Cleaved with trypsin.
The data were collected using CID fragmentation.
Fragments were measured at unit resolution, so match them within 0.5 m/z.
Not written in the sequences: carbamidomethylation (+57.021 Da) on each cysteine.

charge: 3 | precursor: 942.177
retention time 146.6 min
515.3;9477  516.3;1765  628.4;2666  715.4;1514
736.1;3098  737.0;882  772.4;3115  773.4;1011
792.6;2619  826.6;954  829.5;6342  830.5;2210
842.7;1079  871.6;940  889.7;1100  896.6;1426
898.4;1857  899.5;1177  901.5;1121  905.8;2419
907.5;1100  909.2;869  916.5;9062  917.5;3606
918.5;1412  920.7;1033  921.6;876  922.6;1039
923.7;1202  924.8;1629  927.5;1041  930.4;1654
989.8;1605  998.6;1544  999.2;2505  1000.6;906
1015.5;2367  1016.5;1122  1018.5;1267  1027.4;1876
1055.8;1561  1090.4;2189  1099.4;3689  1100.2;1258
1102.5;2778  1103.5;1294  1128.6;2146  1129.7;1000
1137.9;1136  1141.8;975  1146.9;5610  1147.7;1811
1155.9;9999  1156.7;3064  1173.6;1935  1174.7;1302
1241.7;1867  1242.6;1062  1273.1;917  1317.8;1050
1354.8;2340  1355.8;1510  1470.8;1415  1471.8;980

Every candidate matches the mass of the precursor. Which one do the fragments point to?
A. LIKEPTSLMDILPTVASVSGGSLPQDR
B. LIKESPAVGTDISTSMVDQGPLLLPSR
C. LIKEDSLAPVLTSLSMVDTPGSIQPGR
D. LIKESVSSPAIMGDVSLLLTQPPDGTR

The answer is A.

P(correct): 0.99
Interpreted peaks: 515.3 -> y_4, 628.4 -> y_5 +L, 715.4 -> y_6 +S, 772.4 -> y_7 +G, 829.5 -> y_8 +G, 916.5 -> y_9 +S, 1015.5 -> y_10 +V, 1102.5 -> y_11 +S, 1173.6 -> y_12 +A, 1470.8 -> y_15 +PTV, 736.1 -> y_15²⁺, 792.6 -> y_16²⁺ +L, 1128.6 -> b_10, 1241.7 -> b_11 +I, 1354.8 -> b_12 +L, 826.6 -> b_15²⁺ +PTV, 905.8 -> b_17²⁺ +AS, 1027.4 -> b_20²⁺ +VSG, 1055.8 -> b_21²⁺ +G, 1099.4 -> b_22²⁺ +S, 1155.9 -> b_23²⁺ +L, 896.6 -> b_17-H2O²⁺, 989.8 -> b_19-H2O²⁺, 1146.9 -> b_23-H2O²⁺, 998.6 -> b_19²⁺ or y_10-NH3, 516.3 -> y_4 M+1, 773.4 -> y_7 M+1, 830.5 -> y_8 M+1, 917.5 -> y_9 M+1, 1016.5 -> y_10 M+1, 1103.5 -> y_11 M+1, 1129.7 -> b_10 M+1, 1174.7 -> y_12 M+1, 1242.6 -> b_11 M+1, 1355.8 -> b_12 M+1, 1471.8 -> y_15 M+1